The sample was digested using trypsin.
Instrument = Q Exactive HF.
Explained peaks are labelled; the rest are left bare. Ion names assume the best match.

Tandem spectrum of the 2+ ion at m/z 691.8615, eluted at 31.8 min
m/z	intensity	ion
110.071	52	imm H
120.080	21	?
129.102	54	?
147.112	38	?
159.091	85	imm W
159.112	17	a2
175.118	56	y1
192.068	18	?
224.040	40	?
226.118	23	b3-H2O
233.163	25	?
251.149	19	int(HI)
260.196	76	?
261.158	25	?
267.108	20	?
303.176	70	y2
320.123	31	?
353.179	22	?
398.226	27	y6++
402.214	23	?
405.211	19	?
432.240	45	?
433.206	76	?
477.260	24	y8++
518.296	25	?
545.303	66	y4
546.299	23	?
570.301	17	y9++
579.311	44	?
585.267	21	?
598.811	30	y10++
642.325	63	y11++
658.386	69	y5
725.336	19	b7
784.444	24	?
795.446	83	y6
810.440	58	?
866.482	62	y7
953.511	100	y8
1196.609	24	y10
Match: VSGWSAHIIEQR
How sure: almost certain
Modified residues: none
Formula: C61H95N19O18
Monoisotopic mass: 1381.7102 Da
Explained intensity: 56%
Bond coverage: 10 of 11
Residues the ladder does not order: I9-E10